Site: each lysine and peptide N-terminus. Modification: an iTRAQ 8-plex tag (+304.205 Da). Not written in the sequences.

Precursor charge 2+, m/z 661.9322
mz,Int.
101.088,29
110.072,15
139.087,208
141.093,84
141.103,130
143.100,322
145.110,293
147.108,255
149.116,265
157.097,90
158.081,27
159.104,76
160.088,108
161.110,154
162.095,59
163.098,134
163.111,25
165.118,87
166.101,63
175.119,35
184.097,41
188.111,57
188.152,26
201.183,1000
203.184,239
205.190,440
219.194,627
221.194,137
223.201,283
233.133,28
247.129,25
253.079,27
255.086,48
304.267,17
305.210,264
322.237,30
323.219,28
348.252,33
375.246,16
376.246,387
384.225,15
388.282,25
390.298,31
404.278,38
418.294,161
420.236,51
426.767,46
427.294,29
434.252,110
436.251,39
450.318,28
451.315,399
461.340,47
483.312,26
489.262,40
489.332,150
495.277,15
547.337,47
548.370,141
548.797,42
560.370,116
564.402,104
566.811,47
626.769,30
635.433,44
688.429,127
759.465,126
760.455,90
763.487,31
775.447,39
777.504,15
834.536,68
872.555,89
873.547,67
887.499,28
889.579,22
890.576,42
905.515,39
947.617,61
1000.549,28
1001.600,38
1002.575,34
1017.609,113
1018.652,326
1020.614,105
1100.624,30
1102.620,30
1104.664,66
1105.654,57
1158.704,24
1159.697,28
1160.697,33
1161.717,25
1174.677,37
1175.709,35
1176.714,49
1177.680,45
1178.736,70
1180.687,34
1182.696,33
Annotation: y1 +K 451.32, y2 +L 564.40, y3 +A 635.43, y4 +Q 763.49, y5 +A 834.54, y6 +L 947.62, b1 +A 376.25, b2 +L 489.33, b3 +A 560.37, b4 +Q 688.43, b5 +A 759.47, b6 +L 872.56, a1 348.25, a2 461.34, tag ion 305.21
Candidates:
1. ALAQALK (70%)
2. ALAQAIK (30%)
Mass alone cannot separate the I and L versions.
Measured neutral mass: 1321.850 Da

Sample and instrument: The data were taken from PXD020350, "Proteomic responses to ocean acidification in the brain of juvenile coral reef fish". Source organism: Acanthochromis polyacanthus. Sample conditions: material: whole brain; time: juvenile, 5 weeks old; extract: protein, tryptic peptides, SCX fractionated; mixed channels: control and elevated CO2 (short-term, long-term, inter-generational) for sensitive and tolerant parental phenotypes. The proteins had been digested by trypsin. Tandem mass spectra were obtained on Q Exactive HF.